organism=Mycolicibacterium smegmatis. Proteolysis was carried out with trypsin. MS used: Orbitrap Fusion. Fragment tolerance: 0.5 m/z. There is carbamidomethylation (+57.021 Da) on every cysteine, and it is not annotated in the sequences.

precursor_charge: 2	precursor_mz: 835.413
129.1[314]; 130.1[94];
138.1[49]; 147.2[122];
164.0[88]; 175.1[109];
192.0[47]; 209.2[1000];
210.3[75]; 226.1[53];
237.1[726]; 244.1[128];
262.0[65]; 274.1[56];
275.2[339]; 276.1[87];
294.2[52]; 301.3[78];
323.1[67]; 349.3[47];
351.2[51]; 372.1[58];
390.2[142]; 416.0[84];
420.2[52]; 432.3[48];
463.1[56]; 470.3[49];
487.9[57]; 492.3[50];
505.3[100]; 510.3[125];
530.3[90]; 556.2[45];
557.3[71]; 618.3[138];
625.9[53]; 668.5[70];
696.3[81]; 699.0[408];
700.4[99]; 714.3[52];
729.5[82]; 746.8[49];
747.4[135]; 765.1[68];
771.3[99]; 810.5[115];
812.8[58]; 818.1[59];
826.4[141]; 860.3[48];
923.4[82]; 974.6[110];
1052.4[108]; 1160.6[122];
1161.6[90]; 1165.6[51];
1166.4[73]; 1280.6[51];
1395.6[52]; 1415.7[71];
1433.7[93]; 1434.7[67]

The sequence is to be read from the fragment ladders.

Charge 2+ and m/z 835.413 put the neutral mass of the precursor at 1668.811 Da.

y series (read from the C-terminus; start 19.018, water plus a proton):
y1 147.2: +128.2 = K/Q
y2 275.2: +128.0 = K/Q
y3 390.2: +115.0 = D
y4 505.3: +115.1 = D
y5 618.3: +113.0 = L/I
y6 747.4: +129.1 = E
y8 974.6: +227.2 = possibly A + R, or K/Q + V, or L/I + N
y9 1160.6: +186.0 = W
y? 1433.7: +273.1 = possibly C(+57.02) + L/I, or S + W
Going from the last y ion to the whole peptide (MH+): 236.1 = possibly H + V

Starting from a proton (1.007), the b series reads from the N-terminus:
b2 237.1: +236.1 = possibly H + V
b3 294.2: +57.1 = G
b5 510.3: +216.1 = possibly D + T, or E + S
b6 696.3: +186.0 = W
b7 810.5: +114.2 = N
b8 923.4: +112.9 = L/I
b9 1052.4: +129.0 = E
b10 1165.6: +113.2 = L/I
b11 1280.6: +115.0 = D
b12 1395.6: +115.0 = D
Between the last b ion and the whole peptide (MH+ - H2O): 256.2 = possibly K/Q + K/Q

The steps fix [gap 236.1]G[gap 216.1]WNLELDD(K/Q)(K/Q), where a mass stands for residues that they leave open. Read L as L or I.

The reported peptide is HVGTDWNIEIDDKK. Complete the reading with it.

- HV: calculated 236.127, observed 236.1
- TD: calculated 216.075, observed 216.1
Peptide mass: 1668.811 Da (calculated).

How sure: firm
Fragment assignments:
129.1  y1-H2O
147.2  y1
209.2  a2
237.1  b2
275.2  y2
294.2  b3
390.2  y3
487.9  y8++
492.3  b5-H2O
505.3  y4
510.3  b5
618.3  y5
668.5  a6
696.3  b6
747.4  y6
810.5  b7
826.4  precursor-H2O++
923.4  b8
974.6  y8
1052.4  b9
1160.6  y9
1161.6  y9 isotope
1165.6  b10
1280.6  b11
1395.6  b12
1415.7  y12-H2O
1433.7  y12
1434.7  y12 isotope